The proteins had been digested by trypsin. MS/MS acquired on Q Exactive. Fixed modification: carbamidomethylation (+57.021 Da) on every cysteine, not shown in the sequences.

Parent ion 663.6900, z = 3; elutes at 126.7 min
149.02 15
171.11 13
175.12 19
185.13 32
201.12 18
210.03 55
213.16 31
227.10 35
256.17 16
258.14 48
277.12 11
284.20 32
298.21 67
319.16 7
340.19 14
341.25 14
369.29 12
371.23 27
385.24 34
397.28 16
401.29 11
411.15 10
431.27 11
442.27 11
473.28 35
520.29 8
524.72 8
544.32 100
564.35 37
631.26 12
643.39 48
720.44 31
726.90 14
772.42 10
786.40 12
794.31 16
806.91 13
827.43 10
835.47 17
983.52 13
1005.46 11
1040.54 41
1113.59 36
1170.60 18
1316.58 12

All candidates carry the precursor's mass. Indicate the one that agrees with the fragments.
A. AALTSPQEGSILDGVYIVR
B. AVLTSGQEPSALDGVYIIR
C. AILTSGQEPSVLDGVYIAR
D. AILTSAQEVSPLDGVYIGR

B

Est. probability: 0.99
Identified fragments: 564.35 [y4]; 385.24 [b4]; 284.20 [b3]; 720.44 [y6]; 175.12 [y1]; 835.47 [y7]; 171.11 [b2]; 786.40 [b8]; 401.29 [y3]
Likely co-fragmented peptide: SAVLIAVYEGPNEVAAQVR, 3+, precursor 662.69. Ions: 258.14 [b3]; 371.23 [b4]; 473.28 [y4]; 544.32 [y5]; 643.39 [y6]; 1040.54 [y10]